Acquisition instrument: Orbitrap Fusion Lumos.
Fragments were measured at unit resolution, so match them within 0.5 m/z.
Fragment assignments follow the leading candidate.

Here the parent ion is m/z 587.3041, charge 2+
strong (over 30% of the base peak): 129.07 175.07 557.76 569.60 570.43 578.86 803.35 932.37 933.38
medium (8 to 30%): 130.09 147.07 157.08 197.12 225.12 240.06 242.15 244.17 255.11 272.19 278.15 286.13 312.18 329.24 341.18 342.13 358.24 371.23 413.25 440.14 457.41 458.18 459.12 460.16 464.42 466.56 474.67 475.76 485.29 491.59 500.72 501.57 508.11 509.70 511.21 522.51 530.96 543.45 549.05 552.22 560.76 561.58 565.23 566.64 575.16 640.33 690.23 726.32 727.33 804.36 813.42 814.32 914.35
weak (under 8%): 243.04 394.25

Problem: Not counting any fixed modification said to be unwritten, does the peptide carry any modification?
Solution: No, there is none to report.

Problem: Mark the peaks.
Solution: 175.07: y1 +R, 312.18: y2 +H, 440.14: y3 +Q, 511.21: y4 +A, 640.33: y5 +E, 803.35: y6 +Y, 932.37: y7 +E, 530.96: y8 2+ +K, 242.15: b2 +LK, 371.23: b3 +E, 157.08: y1-H2O, 914.35: y7-H2O, 225.12: b2-NH3, 804.36: y6 isotope, 933.38: y7 isotope

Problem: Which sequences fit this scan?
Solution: LKEYEAQHR
Estimated probability: 0.90
Other candidates: KLERYLS[Phospho]GK, 0.05
More than one peptide fits the precursor and some of the fragments.

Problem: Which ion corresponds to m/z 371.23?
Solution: For m/z 371.23, the assignment is b3: the first 3 residues (LKE), charge 1+.

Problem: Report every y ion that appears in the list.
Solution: y1, y2, y3, y4, y5, y6, y7 and y8.

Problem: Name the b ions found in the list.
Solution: b2 and b3.